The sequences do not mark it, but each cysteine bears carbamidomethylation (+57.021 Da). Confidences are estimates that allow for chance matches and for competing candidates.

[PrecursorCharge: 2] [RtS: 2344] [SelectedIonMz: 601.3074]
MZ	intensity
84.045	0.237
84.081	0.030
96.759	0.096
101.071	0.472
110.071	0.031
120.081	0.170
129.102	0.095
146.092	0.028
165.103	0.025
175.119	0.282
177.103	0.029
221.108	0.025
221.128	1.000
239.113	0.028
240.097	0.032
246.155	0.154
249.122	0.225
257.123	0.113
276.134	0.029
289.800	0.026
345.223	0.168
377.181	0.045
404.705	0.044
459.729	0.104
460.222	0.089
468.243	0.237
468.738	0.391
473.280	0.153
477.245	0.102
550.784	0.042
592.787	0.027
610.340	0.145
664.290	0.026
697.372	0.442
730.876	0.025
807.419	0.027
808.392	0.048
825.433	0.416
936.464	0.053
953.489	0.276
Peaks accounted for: 175.119 y1+ +R | 246.155 y2+ +A | 345.223 y3+ +V | 473.280 y4+ +Q | 610.340 y5+ +H | 697.372 y6+ +S | 825.433 y7+ +Q | 953.489 y8+ +Q | 477.245 y8++ | 550.784 y9++ +F | 249.122 b2+ +TF | 377.181 b3+ +Q | 807.419 y7-H2O+ | 404.705 y7-NH3++ | 936.464 y8-NH3+ | 468.243 y8-H2O++ | 468.738 y8-NH3++ | 221.128 a2+ | 592.787 precursor-NH3++ | 257.123 int QQ | 276.134 int FQ | 84.045 imm Q-NH3 | 101.071 imm Q | 110.071 imm H | 120.081 imm F
Top candidate: TFQQSHQVAR
Certainty: confident, 99%
Calculated monoisotopic mass: 1200.6000 Da
Precursor mass error: +0.2 ppm
Matched intensity: 88%
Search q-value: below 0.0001

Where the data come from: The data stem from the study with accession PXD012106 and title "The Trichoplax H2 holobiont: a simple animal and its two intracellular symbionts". Sampled organism(s): Trichoplax sp. H2. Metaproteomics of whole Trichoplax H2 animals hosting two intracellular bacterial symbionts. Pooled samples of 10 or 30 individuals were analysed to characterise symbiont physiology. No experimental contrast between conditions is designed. Sample details: material: whole animals. Proteolytic enzyme: trypsin. Setup: Q Exactive, HCD.